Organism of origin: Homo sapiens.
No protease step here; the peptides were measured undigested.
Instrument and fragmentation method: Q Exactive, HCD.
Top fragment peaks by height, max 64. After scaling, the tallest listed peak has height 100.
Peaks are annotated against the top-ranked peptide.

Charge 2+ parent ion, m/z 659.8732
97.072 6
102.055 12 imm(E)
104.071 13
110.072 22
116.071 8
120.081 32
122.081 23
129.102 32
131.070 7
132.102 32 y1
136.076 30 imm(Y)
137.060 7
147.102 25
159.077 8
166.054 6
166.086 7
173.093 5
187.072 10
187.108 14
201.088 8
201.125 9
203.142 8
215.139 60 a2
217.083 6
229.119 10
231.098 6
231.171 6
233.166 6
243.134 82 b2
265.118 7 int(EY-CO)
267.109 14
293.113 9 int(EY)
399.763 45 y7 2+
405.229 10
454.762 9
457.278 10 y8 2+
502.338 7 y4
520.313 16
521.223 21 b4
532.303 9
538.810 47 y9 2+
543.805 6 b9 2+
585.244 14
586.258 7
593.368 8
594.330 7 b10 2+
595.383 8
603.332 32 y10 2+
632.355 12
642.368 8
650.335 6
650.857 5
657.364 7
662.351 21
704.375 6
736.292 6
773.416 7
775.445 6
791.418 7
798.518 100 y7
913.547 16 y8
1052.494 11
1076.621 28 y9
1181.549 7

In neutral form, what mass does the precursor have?
The m/z less the proton mass (1.00728), all multiplied by 2, is 1317.732 Da.

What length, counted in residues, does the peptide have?
11 amino acid residues.

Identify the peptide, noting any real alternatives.
#1 LEYDPAKRITL: high, 99%

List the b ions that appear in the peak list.
b2, b4, b9 and b10.

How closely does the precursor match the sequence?
With a calculated m/z of 659.8719, the error comes to +2.0 ppm.